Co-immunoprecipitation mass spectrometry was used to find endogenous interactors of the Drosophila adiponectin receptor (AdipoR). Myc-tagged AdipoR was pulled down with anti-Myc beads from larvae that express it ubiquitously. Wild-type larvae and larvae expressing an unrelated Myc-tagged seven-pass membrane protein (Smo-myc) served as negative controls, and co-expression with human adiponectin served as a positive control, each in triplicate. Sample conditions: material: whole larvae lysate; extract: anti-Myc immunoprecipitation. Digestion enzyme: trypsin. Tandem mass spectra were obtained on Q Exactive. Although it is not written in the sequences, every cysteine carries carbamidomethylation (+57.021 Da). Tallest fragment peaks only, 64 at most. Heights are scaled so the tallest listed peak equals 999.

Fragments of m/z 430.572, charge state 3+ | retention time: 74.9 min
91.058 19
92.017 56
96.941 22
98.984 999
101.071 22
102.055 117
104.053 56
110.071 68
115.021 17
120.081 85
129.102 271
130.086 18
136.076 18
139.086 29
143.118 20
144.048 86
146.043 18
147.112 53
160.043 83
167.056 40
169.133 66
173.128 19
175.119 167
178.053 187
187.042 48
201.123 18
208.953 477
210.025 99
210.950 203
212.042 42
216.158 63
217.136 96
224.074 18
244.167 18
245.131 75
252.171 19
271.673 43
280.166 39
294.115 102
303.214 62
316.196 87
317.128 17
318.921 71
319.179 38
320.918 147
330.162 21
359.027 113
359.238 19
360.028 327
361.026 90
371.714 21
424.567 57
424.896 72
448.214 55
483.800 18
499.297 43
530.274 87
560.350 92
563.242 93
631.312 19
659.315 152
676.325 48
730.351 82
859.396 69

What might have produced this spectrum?
MRLEEAEKKR (almost certain)

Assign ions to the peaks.
102.055	E immonium
104.053	M immonium
175.119	y1
201.123	b3(2+)
216.158	y3(2+)
271.673	y4-H2O(2+)
303.214	y2
316.196	y5(2+)
330.162	b5(2+)
371.714	y6-H2O(2+)
424.567	precursor-H2O(3+)
424.896	precursor-NH3(3+)
530.274	b4
560.350	y4
659.315	b5
730.351	b6
859.396	b7

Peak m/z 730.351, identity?
m/z 730.351 is identified as b6, representing the first 6 residues (MRLEEA), charge 1+.